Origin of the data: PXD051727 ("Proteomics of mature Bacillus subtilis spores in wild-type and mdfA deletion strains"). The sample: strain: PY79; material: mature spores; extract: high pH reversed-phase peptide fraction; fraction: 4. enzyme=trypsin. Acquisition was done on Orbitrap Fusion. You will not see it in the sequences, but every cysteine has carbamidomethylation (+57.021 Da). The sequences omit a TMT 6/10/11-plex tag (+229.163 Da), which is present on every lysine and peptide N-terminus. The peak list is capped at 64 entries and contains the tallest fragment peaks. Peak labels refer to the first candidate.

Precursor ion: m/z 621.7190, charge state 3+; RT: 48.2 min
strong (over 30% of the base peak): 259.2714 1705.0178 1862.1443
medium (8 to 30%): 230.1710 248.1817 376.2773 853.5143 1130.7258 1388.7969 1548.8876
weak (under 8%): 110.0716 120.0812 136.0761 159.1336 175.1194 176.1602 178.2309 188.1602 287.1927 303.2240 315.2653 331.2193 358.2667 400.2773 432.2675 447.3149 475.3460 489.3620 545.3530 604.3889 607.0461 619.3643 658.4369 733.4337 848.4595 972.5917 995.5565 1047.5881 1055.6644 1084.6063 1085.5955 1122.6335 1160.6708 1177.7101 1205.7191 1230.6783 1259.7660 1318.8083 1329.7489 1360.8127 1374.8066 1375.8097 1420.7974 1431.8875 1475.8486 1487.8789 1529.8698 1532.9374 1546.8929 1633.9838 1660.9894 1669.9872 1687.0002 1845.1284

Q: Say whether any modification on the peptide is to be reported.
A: No, there is none to report.

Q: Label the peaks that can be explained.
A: 376.2773 is y1 | 475.3460 is y2 | 604.3889 is y3 | 733.4337 is y4 | 848.4595 is y5 | 1205.7191 is y6 | 1318.8083 is y7 | 1431.8875 is y8 | 1532.9374 is y9 | 331.2193 is b1 | 432.2675 is b2 | 545.3530 is b3 | 658.4369 is b4 | 1130.7258 is b6 | 1259.7660 is b7 | 1487.8789 is b9 | 358.2667 is y1-18 | 303.2240 is a1 | 230.1710 is intact tag

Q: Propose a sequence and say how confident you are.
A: TTLLKDEEVK
P(correct): 99%

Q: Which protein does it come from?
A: Chromosome partition protein Smc (smc, P51834), residues 921 to 930.